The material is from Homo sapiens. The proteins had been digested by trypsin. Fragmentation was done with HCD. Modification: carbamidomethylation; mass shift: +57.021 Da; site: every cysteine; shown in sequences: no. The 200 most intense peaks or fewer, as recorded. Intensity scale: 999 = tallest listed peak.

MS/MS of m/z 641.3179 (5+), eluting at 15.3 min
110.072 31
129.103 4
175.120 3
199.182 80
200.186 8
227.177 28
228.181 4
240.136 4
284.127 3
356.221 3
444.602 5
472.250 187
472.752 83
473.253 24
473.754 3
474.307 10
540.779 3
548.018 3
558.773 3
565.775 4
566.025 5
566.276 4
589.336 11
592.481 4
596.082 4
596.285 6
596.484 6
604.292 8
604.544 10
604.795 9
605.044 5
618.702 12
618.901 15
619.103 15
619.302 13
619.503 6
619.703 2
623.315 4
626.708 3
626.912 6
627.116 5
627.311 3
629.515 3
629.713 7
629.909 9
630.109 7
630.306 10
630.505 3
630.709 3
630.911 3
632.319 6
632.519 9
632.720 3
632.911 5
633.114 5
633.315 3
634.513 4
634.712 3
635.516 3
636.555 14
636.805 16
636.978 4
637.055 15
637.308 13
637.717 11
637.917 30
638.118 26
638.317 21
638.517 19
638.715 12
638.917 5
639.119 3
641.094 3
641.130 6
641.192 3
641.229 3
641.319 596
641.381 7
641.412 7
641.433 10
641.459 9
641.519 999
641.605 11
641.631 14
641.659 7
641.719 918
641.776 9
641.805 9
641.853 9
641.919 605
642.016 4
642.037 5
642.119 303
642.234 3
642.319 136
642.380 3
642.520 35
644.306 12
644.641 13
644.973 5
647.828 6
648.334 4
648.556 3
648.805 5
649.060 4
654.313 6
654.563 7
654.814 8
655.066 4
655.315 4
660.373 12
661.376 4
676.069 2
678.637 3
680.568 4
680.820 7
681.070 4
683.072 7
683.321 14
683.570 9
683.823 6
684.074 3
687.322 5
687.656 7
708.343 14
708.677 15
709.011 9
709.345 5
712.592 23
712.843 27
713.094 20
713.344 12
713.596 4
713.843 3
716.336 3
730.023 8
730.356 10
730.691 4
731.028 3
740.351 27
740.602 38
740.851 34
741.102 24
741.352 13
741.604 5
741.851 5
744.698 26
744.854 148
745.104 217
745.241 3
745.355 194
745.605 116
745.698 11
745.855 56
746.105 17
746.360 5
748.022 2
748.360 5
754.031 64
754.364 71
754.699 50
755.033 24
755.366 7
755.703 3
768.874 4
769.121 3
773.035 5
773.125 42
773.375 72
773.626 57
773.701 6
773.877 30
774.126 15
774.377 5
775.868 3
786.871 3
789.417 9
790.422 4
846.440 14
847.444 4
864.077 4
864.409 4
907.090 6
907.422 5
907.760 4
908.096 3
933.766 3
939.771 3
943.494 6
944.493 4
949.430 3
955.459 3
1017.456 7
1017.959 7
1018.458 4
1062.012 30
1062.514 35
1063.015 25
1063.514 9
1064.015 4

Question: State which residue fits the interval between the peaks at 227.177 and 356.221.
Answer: With a residue mass of 129.043, glutamate (E) matches the gap of 129.044.

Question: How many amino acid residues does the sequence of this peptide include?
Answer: Length: 27 residues.

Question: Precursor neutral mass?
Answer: Mass (neutral) 3201.553 Da, computed as (m/z − 1.00728) × 5.

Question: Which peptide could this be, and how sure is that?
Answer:
  LIEKECLEKESRDYDVDHPGEADSVLR [99%]

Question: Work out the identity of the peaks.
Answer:
175.120 → y1
474.307 → y4
589.336 → y5
660.373 → y6
789.417 → y7
846.440 → y8
943.494 → y9
472.250 → y9++
540.779 → y10++
647.828 → y12++
786.871 → y14++
644.306 → y17+++
687.322 → y18+++
730.023 → y19+++
773.035 → y20+++
864.077 → y22+++
907.090 → y23+++
596.082 → y25^5
618.702 → y26^5
227.177 → b2
356.221 → b3
636.978 → b15+++
1062.012 → b17++
708.343 → b17+++
754.031 → b18+++
199.182 → a2
637.717 → p-H2O^5
637.917 → p-NH3^5
641.319 → p^5
284.127 → PGE internal
110.072 → immonium H
200.186 → a2 M+1
228.181 → b2 M+1
472.752 → y9++ M+1
473.253 → y9++ M+2
473.754 → y9++ M+3
596.285 → y25^5 M+1
596.484 → y25^5 M+2
618.901 → y26^5 M+1
619.103 → y26^5 M+2
619.302 → y26^5 M+3
638.118 → p-NH3^5 M+1
638.317 → p-NH3^5 M+2
638.517 → p-NH3^5 M+3
644.641 → y17+++ M+1
644.973 → y17+++ M+2
648.334 → y12++ M+1
661.376 → y6 M+1
687.656 → y18+++ M+1
708.677 → b17+++ M+1
709.011 → b17+++ M+2
709.345 → b17+++ M+3
730.356 → y19+++ M+1
730.691 → y19+++ M+2
731.028 → y19+++ M+3
754.364 → b18+++ M+1
754.699 → b18+++ M+2
755.033 → b18+++ M+3
790.422 → y7 M+1
847.444 → y8 M+1
864.409 → y22+++ M+1
907.422 → y23+++ M+1
907.760 → y23+++ M+2
908.096 → y23+++ M+3
944.493 → y9 M+1
1062.514 → b17++ M+1
1063.015 → b17++ M+2
1063.514 → b17++ M+3